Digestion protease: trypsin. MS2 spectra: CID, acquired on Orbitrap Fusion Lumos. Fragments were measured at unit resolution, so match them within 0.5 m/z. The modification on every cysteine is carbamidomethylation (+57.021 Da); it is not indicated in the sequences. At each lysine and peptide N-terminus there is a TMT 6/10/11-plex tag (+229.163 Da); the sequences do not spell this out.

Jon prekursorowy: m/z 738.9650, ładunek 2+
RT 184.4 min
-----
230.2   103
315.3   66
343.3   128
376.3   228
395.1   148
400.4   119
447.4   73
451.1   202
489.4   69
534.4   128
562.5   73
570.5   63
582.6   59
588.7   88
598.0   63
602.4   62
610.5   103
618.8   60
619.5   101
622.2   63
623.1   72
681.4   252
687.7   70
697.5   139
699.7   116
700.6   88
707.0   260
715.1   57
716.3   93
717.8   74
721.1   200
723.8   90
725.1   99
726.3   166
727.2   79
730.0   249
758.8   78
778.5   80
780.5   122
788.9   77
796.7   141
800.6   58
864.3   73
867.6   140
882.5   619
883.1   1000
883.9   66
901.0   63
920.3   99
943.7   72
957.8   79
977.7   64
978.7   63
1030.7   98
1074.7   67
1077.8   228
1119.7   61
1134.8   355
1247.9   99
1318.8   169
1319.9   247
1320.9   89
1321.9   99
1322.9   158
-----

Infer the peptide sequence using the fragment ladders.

Given a precursor m/z of 738.9650 and a charge of 2+, the neutral mass equals 1475.915 Da.

y series from the C-terminal end, starting value H2O + H+ (19.018):
y1 376.3: +357.3 = K(+229.16)
y2 447.4: +71.1 = A
y3 534.4: +87.0 = S
y4 681.4: +147.0 = F
y5 780.5: +99.1 = V
y6 867.6: +87.1 = S
y8 1077.8: +210.2 = a mass that would fit L/I + P
y9 1134.8: +57.0 = G
How far from the last y ion to MH+? 342.1 = L/I with the terminal +229.16

b fragments, read from the N-terminus, starting with one proton (1.007):
b1 343.3: +342.3 = L/I with the terminal +229.16
b2 400.4: +57.1 = G
b4 610.5: +210.1 = a mass that would fit L/I + P
b5 697.5: +87.0 = S
b6 796.7: +99.2 = V
b7 943.7: +147.0 = F
b8 1030.7: +87.0 = S
From the final b ion to the full peptide (MH+, water subtracted): 428.2 = a mass that would fit A + K(+229.16)

Putting the steps together: LG<210.1>SVFSAK. This is not a full sequence. L is written for L/I.

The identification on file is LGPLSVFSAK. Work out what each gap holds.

Gap 210.1 -> PL (210.137)
Calculated mass 1475.912 Da; observed 1475.915 Da.

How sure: 99%
Marked peaks: 376.3 is y1, 447.4 is y2, 534.4 is y3, 681.4 is y4, 780.5 is y5, 867.6 is y6, 1077.8 is y8, 1134.8 is y9, 343.3 is b1, 400.4 is b2, 610.5 is b4, 697.5 is b5, 796.7 is b6, 943.7 is b7, 1030.7 is b8, 778.5 is b6-H2O, 315.3 is a1, 582.6 is a4, 730.0 is precursor-H2O^2+